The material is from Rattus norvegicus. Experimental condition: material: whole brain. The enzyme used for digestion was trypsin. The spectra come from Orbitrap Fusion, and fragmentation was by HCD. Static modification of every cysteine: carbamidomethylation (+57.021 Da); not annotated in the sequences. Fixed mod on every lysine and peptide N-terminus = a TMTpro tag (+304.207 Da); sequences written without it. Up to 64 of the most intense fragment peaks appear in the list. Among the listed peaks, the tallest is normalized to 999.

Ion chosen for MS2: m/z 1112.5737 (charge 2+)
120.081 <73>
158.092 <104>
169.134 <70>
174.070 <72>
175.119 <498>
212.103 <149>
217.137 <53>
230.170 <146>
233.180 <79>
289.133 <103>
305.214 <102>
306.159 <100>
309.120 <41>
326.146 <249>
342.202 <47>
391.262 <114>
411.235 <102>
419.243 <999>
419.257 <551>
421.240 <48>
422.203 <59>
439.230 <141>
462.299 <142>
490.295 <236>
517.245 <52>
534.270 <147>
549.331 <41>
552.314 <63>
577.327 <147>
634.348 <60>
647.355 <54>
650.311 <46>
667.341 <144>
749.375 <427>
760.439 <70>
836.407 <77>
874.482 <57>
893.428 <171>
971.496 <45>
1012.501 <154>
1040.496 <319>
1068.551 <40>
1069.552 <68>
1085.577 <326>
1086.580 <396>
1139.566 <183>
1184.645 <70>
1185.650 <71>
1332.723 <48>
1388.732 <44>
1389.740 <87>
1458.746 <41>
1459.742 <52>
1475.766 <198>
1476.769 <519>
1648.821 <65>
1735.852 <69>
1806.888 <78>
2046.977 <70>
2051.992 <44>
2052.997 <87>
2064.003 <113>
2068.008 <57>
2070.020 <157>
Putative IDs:
* NASGDSGFVPNNILDIMR: firm
Mods: only the fixed ones
Calculated monoisotopic mass: 2223.1279 Da
Error: +2.2 ppm
Matched intensity: 76%
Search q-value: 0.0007
Measured neutral mass: 2223.133 Da
Order not fixed by the main ion series: P10-N11
Assigned peaks: 419.243 (y3) | 419.257 (b1) | 175.119 (y1) | 749.375 (b5) | 1086.580 (y9 M+1) | 1085.577 (y9) | 1040.496 (b8) | 326.146 (internal-PNN) | 490.295 (b2) | 1475.766 (y13) | 1139.566 (b9) | 893.428 (b7) | 1012.501 (a8) | 212.103 (internal-PN) | 534.270 (y4) | 577.327 (b3) | 667.341 (internal-PNNILD) | 462.299 (a2) | 439.230 (internal-PNNI) | 391.262 (a1) | 158.092 (y1-NH3) | 289.133 (y2-NH3) | 305.214 (tag ion) | 306.159 (y2) | 836.407 (b6) | 120.081 (immonium F) | 1185.650 (y10 M+1) | 1184.645 (y10) | 760.439 (y6) | 552.314 (internal-PNNIL) | 634.348 (b4) | 874.482 (y7) | 647.355 (y5) | 1459.742 (y13-NH3 M+1) | 517.245 (y4-NH3) | 342.202 (internal-ILD) | 971.496 (y8-NH3) | 1388.732 (y12) | 1458.746 (y13-NH3) | 549.331 (a3) | 1068.551 (y9-NH3)